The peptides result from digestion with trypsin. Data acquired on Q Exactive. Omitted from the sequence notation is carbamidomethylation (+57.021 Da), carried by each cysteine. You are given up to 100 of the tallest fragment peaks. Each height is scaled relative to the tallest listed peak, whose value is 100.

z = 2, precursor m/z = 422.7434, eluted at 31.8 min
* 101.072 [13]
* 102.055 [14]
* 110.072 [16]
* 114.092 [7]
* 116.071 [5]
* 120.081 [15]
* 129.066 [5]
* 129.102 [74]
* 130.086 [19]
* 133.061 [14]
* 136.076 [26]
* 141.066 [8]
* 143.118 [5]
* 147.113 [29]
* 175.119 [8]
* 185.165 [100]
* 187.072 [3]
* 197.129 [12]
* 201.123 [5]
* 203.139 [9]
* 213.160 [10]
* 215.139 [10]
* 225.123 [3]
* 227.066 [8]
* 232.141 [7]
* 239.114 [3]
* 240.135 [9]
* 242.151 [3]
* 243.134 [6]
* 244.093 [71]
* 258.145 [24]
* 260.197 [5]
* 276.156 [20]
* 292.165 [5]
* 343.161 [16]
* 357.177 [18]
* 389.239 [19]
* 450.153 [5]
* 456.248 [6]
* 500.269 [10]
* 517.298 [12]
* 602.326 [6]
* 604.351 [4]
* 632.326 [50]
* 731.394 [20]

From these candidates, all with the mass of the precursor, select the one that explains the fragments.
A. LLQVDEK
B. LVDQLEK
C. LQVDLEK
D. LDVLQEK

LVDQLEK, choice B. Matched b and y ions per candidate: 3 for A, 8 for B, 6 for C and 4 for D.

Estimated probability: 99%
Matched peaks: Q immonium at 101.072, E immonium at 102.055, y(1)-H2O+ at 129.102, y(1)-NH3+ at 130.086, y(1)+ at 147.113, a(2)+ at 185.165, b(2)+ at 213.160, int LE-CO at 215.139, int LE-H2O at 225.123, int QL at 242.151, int LE at 243.134, int DQ at 244.093, y(2)-H2O+ at 258.145, y(2)+ at 276.156, int VDQ at 343.161, int DQL at 357.177, y(3)+ at 389.239, b(4)+ at 456.248, y(4)-NH3+ at 500.269, y(4)+ at 517.298, y(5)+ at 632.326, y(6)+ at 731.394